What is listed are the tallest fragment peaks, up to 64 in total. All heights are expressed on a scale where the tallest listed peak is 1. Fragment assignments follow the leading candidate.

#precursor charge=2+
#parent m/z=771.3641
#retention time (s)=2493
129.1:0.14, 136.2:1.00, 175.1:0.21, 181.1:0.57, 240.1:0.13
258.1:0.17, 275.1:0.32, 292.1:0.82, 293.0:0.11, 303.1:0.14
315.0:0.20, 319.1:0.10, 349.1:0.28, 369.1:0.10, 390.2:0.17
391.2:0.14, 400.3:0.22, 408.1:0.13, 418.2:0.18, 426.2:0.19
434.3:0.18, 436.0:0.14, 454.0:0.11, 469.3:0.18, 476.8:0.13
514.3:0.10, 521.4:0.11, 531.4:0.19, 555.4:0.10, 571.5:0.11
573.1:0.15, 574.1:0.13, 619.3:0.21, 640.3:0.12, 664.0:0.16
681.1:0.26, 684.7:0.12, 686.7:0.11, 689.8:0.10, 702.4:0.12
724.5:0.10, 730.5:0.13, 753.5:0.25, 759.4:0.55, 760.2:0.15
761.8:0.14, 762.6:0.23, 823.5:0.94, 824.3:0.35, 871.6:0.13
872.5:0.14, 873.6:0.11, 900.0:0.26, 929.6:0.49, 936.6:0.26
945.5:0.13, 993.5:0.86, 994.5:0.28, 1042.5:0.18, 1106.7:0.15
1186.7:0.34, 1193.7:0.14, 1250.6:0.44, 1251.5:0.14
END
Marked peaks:
175.1  y1
303.1  y2
434.3  y3
619.3  y5
823.5  y7
936.6  y8
993.5  y9
1106.7  y10
1193.7  y11
1250.6  y12
292.1  b2
349.1  b3
436.0  b4
275.1  b2-NH3
418.2  b4-H2O
531.4  b5-H2O
702.4  b7-NH3
759.4  b8-NH3
408.1  a4
521.4  a5
762.6  prec-H2O^2
824.3  y7 iso1
994.5  y9 iso1
1251.5  y12 iso1
Likeliest peptide: YQGSLGIGM(+15.99)GQMQR (confident, 98%)
Mods: oxidation on M9; Monoisotopic mass: 1540.7126 Da; Intensity explained: 49%; Cleavages seen: 10 of 13

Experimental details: The sample comes from Methylorubrum extorquens PA1. Experimental condition: strain: PA1; material: bacterial cells; setting: in planta (Arabidopsis thaliana phyllosphere). Digestion protease: trypsin. The fragmentation method was HCD, and the measurements were made on Orbitrap Fusion. Fragment m/z values are accurate only to about 0.5.